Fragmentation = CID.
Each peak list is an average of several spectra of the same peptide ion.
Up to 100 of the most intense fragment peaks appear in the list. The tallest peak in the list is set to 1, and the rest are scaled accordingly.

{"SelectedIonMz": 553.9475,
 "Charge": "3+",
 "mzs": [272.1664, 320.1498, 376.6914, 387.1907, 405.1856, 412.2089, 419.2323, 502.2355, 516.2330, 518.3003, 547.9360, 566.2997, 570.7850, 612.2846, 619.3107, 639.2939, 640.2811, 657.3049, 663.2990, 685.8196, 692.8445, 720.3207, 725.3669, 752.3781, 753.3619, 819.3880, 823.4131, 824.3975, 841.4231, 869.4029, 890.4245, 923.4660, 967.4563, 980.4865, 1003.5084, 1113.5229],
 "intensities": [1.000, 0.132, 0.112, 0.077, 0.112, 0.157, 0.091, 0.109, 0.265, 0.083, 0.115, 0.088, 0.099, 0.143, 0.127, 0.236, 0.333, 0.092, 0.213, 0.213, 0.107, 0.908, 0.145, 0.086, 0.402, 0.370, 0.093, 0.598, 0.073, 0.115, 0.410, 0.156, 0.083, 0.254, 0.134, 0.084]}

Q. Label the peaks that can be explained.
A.
272.1664 y2
320.1498 b5-18(2+)
376.6914 b6-18(2+)
387.1907 y3
405.1856 b3-18
412.2089 b7-18(2+)
419.2323 int. PHLA
502.2355 b4-18
516.2330 y4
518.3003 int. PHLAV
547.9360 p-18(3+)
570.7850 y10(2+)
619.3107 y11(2+)
639.2939 b5-18
640.2811 b5-17
657.3049 b5
663.2990 y5
685.8196 b12-18(2+)
692.8445 y12(2+)
720.3207 y6
752.3781 b6-18
753.3619 b6-17
819.3880 y7
823.4131 b7-18
824.3975 b7-17
841.4231 b7
890.4245 y8
923.4660 b8-17
980.4865 b9-17
1003.5084 y9

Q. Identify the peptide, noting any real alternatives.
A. QFFPHLAVGFEDPR
Match probability: 0.99

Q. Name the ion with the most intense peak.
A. The peak at m/z 272.1664 comes from y2, that is, the last 2 residues (PR), charge 1+.